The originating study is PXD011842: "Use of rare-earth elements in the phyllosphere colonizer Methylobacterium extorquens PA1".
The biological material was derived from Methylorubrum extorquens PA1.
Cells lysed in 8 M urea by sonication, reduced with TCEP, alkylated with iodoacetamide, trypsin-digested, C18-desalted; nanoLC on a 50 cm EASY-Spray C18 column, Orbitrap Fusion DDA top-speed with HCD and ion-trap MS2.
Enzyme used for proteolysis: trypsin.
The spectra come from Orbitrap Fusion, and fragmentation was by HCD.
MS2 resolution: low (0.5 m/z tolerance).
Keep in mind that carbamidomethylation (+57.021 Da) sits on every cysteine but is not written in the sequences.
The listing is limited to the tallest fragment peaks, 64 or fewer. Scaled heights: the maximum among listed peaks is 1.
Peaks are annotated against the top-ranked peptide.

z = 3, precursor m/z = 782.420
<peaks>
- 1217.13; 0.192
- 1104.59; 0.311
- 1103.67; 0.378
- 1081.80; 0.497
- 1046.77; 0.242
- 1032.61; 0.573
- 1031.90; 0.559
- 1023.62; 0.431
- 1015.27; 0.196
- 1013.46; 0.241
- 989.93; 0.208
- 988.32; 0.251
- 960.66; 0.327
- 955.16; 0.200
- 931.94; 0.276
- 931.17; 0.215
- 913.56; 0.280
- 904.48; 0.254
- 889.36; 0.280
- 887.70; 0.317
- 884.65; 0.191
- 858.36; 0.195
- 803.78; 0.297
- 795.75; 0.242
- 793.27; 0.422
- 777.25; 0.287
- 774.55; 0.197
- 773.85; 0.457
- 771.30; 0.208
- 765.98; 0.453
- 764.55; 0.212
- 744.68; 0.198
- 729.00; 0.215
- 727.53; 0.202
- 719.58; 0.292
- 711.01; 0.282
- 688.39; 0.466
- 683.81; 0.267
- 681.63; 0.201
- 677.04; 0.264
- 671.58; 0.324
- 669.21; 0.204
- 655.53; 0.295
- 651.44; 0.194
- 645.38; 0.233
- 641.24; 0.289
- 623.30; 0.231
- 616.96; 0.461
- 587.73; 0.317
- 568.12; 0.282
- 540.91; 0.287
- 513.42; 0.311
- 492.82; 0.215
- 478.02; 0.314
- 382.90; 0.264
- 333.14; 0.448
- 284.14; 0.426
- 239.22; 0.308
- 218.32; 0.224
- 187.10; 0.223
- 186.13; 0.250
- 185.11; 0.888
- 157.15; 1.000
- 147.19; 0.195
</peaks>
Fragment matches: [(147.19, "y(1) +K"), (688.39, "y(6)"), (1103.67, "y(11)"), (887.70, "y(18)^2+"), (931.17, "y(19)^2+ +S"), (988.32, "y(20)^2+ +N"), (1031.90, "y(21)^2+ +S"), (185.11, "b(2) +AL"), (284.14, "b(3) +V"), (157.15, "a(2)"), (641.24, "b(7)-H2O or b(14)-H2O^2+"), (1104.59, "y(11) 13C")]
Plausible peptides:
1) ALVSNSSGKGNVQGGSTLTQQLAK (confidence 0.99)
Modified residues: none
Elemental formula: C97H169N31O36
Explained intensity: 27%
Cleavages seen: 8 of 23
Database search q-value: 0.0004